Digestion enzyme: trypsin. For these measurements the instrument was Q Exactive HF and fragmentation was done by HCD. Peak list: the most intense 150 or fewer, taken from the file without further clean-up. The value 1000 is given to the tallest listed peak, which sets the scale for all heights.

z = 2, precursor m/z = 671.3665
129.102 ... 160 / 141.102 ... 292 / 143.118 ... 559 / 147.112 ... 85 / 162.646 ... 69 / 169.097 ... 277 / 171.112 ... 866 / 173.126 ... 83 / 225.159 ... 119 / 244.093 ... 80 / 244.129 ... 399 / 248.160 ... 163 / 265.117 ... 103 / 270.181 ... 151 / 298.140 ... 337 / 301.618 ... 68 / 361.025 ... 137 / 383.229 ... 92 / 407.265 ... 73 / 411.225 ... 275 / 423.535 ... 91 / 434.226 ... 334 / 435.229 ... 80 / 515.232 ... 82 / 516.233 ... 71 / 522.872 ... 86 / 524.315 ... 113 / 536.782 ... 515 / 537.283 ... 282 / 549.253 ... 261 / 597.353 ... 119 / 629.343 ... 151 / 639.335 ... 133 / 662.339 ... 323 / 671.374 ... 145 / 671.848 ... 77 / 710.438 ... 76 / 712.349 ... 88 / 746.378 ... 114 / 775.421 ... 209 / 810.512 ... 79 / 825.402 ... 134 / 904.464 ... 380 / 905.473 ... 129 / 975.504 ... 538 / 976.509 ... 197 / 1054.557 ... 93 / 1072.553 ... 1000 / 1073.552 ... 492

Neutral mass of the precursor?
The value is 1340.718 Da, the product of (m/z − 1.00728) and 2.

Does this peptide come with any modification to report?
No.

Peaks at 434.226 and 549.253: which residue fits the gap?
The gap is 115.027, which matches aspartate (D), residue mass 115.027.

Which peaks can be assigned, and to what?
y1 = 147.112, y2 = 248.160, y4 = 434.226, y5 = 549.253, y6 = 662.339, y7 = 775.421, y8 = 904.464, y9 = 975.504, y10 = 1072.553, y10++ = 536.782, b2 = 171.112, b3 = 270.181, y1-H2O = 129.102, a2 = 143.118, int(PA-CO) = 141.102, int(PA) = 169.097, int(PAE) = 298.140, int(PAEL) = 411.225, int(PAELID) = 639.335, y4 isotope = 435.229, y10++ isotope = 537.283, y8 isotope = 905.473, y9 isotope = 976.509, y10 isotope = 1073.552

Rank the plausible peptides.
AVVPAELIDGETK
ID confidence: firm
Competing matches: -

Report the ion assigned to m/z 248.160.
That peak, m/z 248.160, is y2: the last 2 residues (TK), charge 1+.

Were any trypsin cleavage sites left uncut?
None present.

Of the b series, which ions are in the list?
b2 and b3.